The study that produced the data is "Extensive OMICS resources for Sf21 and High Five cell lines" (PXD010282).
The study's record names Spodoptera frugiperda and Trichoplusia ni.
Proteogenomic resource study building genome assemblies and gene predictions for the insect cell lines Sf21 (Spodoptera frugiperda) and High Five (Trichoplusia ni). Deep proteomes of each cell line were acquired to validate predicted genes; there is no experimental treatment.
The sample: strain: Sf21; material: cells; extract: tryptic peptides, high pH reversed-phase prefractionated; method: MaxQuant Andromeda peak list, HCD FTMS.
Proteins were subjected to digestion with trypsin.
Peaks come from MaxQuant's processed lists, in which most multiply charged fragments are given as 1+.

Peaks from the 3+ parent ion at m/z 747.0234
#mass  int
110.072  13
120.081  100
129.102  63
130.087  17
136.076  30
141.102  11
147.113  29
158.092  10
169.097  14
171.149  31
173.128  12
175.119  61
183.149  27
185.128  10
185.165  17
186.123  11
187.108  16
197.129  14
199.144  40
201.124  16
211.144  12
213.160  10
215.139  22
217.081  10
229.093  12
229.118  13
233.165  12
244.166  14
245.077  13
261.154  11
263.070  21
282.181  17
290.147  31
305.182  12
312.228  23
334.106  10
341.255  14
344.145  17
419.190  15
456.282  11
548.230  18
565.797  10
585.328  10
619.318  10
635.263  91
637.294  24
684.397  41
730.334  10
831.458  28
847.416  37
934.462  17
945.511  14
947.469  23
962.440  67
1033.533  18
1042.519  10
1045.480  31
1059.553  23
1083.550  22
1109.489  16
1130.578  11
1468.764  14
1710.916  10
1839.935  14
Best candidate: KLVDEVFNNAM(+15.99)DVLSEEDR
Confidence: 99%
Mods: oxidation on M11; Formula: C94H151N25O36S; Calculated mass: 2238.0474 Da; Mass error: +0.4 ppm; Intensity explained: 57%; From protein: Exosome RNA helicase MTR4 (LOC126911517, A0A2H1V9T2); Protein positions: 404-422; Neutral mass: 2238.048 Da; Residues whose order the peaks leave open: K1-V3, V13-L14
Assignments:
* 120.081 = immonium F
* 158.092 = y1-17
* 173.128 = internal LS-28
* 175.119 = y1
* 185.165 = internal LV-28
* 201.124 = internal LS
* 213.160 = internal LV
* 217.081 = internal SE
* 229.093 = internal NN
* 229.118 = internal EV
* 245.077 = internal DE
* 263.070 = internal M(+15.99)D
* 290.147 = y2
* 334.106 = internal AM(+15.99)D
* 341.255 = b3
* 344.145 = internal VDE
* 419.190 = y3
* 456.282 = b4
* 548.230 = y4
* 565.797 = b10^2
* 585.328 = b5
* 635.263 = y5
* 684.397 = b6
* 730.334 = y6-18
* 831.458 = b7
* 847.416 = y7
* 945.511 = b8
* 962.440 = y8
* 1042.519 = b9-17
* 1045.480 = y9-64
* 1059.553 = b9
* 1109.489 = y9
* 1130.578 = b10